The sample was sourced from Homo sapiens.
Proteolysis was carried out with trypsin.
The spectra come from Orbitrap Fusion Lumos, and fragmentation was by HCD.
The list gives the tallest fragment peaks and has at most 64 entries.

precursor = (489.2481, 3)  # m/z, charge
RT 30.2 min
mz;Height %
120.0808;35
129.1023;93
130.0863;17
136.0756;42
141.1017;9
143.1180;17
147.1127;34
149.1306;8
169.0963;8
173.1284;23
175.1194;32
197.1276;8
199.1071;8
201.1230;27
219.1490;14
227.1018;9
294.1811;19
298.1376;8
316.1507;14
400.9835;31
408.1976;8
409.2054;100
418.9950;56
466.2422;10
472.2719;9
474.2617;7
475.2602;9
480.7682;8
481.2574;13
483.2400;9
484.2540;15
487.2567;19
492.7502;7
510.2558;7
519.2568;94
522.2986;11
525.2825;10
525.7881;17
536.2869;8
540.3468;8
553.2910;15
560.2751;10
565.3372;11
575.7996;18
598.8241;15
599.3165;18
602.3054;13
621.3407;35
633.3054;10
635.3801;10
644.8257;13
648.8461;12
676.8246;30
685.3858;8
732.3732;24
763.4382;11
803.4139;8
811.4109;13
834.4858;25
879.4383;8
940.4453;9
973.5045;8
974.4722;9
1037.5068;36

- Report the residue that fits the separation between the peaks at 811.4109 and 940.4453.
  Observed difference: 129.0344. Matching residue: glutamate (E). Residue mass: 129.0426.

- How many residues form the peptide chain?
  The peptide is 13 residues long.

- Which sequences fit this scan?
  - LSDIPEGKNM(+15.99)AFK	confident, 99%

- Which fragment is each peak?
  y1 +K at 147.11, y2 +F at 294.18, y7 at 811.41, y8 +E at 940.45, y9 +P at 1037.51, y9^2+ at 519.26, y10^2+ +I at 575.80, y12^2+ +SD at 676.82, b2 +LS at 201.12, b3 +D at 316.15, y1-18 at 129.10, y1-17 at 130.09, y9-64 at 973.50, y9-64^2+ at 487.26, y9-18^2+ at 510.26, y12-64^2+ at 644.83, b3-18 at 298.14, a2 at 173.13, imm F at 120.08